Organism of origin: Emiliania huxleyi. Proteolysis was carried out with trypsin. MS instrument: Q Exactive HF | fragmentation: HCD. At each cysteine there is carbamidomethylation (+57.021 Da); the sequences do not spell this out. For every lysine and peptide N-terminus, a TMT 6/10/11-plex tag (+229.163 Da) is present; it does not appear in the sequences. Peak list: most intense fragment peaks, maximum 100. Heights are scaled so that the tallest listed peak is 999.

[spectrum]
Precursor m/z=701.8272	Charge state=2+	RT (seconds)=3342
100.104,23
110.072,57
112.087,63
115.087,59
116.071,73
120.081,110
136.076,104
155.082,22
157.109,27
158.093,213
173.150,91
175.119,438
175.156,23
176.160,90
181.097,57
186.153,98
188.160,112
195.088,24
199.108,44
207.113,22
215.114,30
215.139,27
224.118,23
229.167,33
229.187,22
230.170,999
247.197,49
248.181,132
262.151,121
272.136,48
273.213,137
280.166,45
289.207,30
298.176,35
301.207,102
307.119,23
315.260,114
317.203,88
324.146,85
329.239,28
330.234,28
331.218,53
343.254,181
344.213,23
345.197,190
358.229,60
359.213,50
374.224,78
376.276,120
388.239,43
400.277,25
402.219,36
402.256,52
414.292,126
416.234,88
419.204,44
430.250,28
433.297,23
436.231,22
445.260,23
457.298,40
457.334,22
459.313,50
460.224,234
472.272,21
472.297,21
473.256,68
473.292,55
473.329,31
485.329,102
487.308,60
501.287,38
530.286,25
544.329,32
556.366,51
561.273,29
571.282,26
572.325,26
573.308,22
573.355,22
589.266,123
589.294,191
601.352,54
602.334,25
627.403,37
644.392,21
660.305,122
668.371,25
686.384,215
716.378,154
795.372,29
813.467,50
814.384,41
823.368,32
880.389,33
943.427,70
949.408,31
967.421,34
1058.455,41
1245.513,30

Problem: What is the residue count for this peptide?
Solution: 11 residues.

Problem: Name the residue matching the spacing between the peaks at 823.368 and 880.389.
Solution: With a residue mass of 57.021, glycine (G) matches the gap of 57.021.

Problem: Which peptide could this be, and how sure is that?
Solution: DDEAYGSFGGR (99%)

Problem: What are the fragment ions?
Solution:
112.087  Imm-R-NH3
120.081  Imm-F
136.076  Imm-Y
157.109  y1-H2O+
158.093  y1-NH3+
175.119  y1+
215.114  y2-NH3+
230.170  intact tag
272.136  y3-NH3+
317.203  a1+
345.197  b1+
419.204  y4-NH3+
436.231  y4+
460.224  b2+
561.273  a3+
589.266  b3+
660.305  b4+
795.372  a5+
814.384  y8+
823.368  b5+
880.389  b6+
943.427  y9+
949.408  b7-H2O+
967.421  b7+
1058.455  y10+

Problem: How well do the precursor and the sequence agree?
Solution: The theoretical value, m/z 701.8255, yields a relative error of +2.5 ppm.